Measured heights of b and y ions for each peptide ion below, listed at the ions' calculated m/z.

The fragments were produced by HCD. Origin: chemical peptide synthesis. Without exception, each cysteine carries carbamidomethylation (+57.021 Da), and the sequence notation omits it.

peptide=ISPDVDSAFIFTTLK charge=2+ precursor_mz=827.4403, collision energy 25
147.113 1 y1
201.123 3 b2
260.197 1 y2
298.176 1 b3
361.245 1 y3
413.203 1 b4
462.292 2 y4
512.271 2 b5
514.295 1 y9^2+
609.361 4 y5
627.298 1 b6
714.330 1 b7
722.445 3 y6
727.382 100 y13^2+
770.898 10 y14^2+
785.368 1 b8
869.513 5 y7
932.436 1 b9
940.550 2 y8
1027.582 4 y9
1045.520 1 b10
1142.609 8 y10
1192.589 1 b11
1241.678 3 y11
1356.705 2 y12
1453.757 3 y13
1540.789 1 y14

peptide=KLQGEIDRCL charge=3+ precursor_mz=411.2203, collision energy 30
132.102 10 y1
185.626 3 b3^2+
242.186 10 b2
278.658 1 b5^2+
292.133 4 y2
338.676 7 y5^2+
370.245 11 b3
427.266 12 b4
448.234 23 y3
470.764 4 b8^2+
550.779 6 b9^2+
556.309 43 b5
563.261 100 y4
669.393 2 b6
676.345 35 y5

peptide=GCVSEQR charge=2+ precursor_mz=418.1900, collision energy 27
175.119 10 y1
218.059 53 b2
303.178 18 y2
309.664 2 y5^2+
317.128 5 b3
389.679 4 y6^2+
432.220 9 y3
519.252 90 y4
618.321 100 y5

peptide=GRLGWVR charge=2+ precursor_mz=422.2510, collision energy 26
175.119 100 y1
214.130 25 b2
274.187 9 y2
285.661 9 b5^2+
315.690 6 y5^2+
327.214 2 b3
384.235 6 b4
393.740 6 y6^2+
460.267 10 y3
517.288 73 y4
570.315 58 b5
630.372 96 y5
669.383 74 b6

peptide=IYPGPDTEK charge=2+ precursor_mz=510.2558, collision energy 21
147.113 1 y1
277.155 36 b2
372.182 93 y7^2+
374.207 1 b3
377.203 1 y3
431.229 1 b4
453.714 5 y8^2+
589.283 1 y5
646.304 2 y6
743.357 100 y7
744.356 32 b7
906.420 1 y8

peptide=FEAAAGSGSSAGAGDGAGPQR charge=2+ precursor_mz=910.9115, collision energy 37
175.119 18 y1
277.118 71 b2
348.155 50 b3
419.193 10 b4
457.252 15 y4
585.310 100 y6
757.359 19 y8
828.396 11 y9
885.417 40 y10
956.454 18 y11
1043.486 19 y12
1130.518 8 y13
1187.540 19 y14
1274.572 15 y15
1331.594 33 y16
1402.631 25 y17

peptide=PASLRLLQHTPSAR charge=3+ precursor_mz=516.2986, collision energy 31
169.097 14 b2
175.119 14 y1
215.624 3 y4^2+
256.129 3 b3
263.161 2 b5^2+
266.148 2 y5^2+
319.703 2 b6^2+
333.188 2 y3
334.677 11 y6^2+
376.245 7 b7^2+
430.241 100 y4
440.274 16 b8^2+
508.804 29 b9^2+
525.314 3 b5
531.289 36 y5
559.327 27 b10^2+
589.841 5 y10^2+
638.398 3 b6
646.383 7 y11^2+
686.888 3 b13^2+
689.899 77 y12^2+
725.418 85 y13^2+
751.482 12 b7
796.406 5 y7
879.541 39 b8
1016.600 2 b9

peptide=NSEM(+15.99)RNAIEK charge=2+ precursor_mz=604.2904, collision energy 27
147.113 93 y1
202.082 19 b2
276.155 100 y2
331.125 7 b3
389.239 11 y3
410.174 35 b7^2+
439.232 21 y7^2+
503.753 17 y8^2+
531.238 16 b9^2+
547.269 24 y9^2+
730.421 7 y6
819.341 37 b7
932.425 100 b8
1061.468 74 b9

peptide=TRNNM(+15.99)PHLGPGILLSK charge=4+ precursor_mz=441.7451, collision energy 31
147.113 35 y1
230.660 11 y4^2+
234.145 58 y2
287.202 1 y5^2+
317.142 2 b5^2+
347.229 49 y3
364.239 1 y7^2+
372.199 2 b3
434.198 27 b7^2+
460.313 41 y4
473.250 1 b13^3+
486.242 4 b4
490.740 18 b8^2+
519.251 50 b9^2+
567.777 3 b10^2+
573.397 2 y5
596.288 100 b11^2+
630.419 3 y6
633.277 8 b5
652.830 19 b12^2+
709.372 1 b13^2+
730.330 1 b6
867.389 7 b7
980.473 2 b8
1037.495 3 b9

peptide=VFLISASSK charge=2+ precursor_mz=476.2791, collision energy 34
147.113 7 y1
234.145 16 y2
247.144 70 b2
321.177 30 y3
360.228 9 b3
392.214 19 y4
479.246 77 y5
592.330 72 y6
705.414 100 y7
852.483 27 y8

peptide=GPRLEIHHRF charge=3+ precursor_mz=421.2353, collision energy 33
166.086 17 y1
230.127 11 y3^2+
298.656 31 y4^2+
311.183 13 b3
322.187 13 y2
459.246 99 y3
553.309 100 b5
554.312 30 y8^2+
596.305 36 y4
666.393 35 b6
803.452 10 b7

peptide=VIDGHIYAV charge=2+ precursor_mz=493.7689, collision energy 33
118.086 90 y1
189.123 58 y2
213.160 48 b2
261.637 3 b5^2+
318.179 7 b6^2+
328.187 4 b3
352.187 4 y3
385.208 2 b4
399.711 2 b7^2+
465.271 3 y4
522.267 100 b5
602.330 11 y5
635.351 70 b6
659.351 10 y6
774.378 49 y7
798.414 37 b7
869.452 20 b8
887.462 18 y8

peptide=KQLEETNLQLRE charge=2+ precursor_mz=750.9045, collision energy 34
148.060 2 y1
257.161 17 b2
304.162 11 y2
370.245 12 b3
417.246 12 y3
499.287 3 b4
545.304 16 y4
628.330 4 b5
658.388 14 y5
677.378 2 b11^2+
729.378 2 b6
772.431 20 y6
843.421 3 b7
873.479 47 y7
956.505 2 b8
1002.521 46 y8
1084.563 2 b9
1131.564 63 y9
1244.648 100 y10
1372.707 27 y11